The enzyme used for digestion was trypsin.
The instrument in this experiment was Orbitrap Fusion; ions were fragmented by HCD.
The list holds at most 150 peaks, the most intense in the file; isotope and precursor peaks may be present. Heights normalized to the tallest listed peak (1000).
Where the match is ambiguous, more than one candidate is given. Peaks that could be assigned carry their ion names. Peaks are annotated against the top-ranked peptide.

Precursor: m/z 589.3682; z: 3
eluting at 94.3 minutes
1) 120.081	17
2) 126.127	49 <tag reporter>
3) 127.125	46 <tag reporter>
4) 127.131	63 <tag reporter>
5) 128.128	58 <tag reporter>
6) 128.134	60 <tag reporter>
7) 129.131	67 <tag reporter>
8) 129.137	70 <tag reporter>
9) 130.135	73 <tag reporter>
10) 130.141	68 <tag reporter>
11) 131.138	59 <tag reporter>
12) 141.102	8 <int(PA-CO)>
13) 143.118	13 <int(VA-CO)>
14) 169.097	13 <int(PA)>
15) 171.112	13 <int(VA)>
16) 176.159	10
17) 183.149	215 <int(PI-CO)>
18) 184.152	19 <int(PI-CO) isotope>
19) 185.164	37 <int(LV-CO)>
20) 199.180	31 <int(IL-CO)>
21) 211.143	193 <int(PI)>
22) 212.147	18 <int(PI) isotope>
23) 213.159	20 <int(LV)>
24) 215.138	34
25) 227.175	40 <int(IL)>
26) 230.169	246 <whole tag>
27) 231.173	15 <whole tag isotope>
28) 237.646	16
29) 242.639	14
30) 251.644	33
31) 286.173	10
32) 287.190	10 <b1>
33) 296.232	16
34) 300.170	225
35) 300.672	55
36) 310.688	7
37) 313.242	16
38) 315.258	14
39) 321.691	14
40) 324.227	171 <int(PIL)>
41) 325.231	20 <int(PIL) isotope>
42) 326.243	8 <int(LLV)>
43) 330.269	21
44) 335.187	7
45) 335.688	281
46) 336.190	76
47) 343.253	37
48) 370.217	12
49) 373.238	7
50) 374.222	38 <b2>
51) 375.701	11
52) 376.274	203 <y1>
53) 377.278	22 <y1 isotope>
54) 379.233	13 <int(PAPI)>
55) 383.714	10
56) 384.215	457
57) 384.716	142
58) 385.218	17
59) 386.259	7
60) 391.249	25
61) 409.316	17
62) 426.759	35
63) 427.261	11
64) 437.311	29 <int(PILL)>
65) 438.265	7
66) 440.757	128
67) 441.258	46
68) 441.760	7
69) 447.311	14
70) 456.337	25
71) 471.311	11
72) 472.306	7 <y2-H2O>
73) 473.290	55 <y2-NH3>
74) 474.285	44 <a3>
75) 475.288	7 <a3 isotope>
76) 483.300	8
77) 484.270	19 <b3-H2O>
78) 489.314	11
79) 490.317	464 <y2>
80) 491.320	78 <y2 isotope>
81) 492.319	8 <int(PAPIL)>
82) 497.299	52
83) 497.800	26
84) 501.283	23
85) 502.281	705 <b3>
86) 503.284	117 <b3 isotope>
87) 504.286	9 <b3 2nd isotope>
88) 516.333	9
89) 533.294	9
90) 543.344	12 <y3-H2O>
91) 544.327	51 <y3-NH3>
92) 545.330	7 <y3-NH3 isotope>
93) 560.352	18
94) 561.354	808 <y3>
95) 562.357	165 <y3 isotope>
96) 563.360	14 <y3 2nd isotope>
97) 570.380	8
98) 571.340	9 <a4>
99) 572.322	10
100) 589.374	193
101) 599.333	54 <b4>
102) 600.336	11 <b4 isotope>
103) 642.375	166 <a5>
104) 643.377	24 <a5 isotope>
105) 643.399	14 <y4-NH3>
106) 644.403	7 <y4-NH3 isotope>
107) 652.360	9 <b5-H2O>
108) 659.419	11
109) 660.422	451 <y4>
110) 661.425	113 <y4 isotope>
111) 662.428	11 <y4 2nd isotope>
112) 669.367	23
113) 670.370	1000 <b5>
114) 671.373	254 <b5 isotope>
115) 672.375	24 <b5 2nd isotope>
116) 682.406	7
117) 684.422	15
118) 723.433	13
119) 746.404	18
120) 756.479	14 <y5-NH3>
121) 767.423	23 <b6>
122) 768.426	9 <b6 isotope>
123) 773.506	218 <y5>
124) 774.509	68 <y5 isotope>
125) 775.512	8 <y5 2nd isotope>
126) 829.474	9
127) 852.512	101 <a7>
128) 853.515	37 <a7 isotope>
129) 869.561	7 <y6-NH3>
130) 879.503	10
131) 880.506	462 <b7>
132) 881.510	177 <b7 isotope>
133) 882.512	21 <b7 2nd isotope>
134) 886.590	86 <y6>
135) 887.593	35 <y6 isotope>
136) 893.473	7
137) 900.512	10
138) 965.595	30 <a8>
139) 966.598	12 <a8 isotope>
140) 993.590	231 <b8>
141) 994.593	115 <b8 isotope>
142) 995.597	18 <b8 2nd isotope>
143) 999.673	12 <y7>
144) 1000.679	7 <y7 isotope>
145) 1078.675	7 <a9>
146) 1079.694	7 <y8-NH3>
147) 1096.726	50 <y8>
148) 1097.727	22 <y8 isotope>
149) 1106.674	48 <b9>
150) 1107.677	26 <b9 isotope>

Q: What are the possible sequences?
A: (+229.16)-GSQPAPILLVANK(+229.16)
Assignment confidence: very high, 99%

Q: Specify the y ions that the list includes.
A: y1, y2, y3, y4, y5, y6, y7 and y8.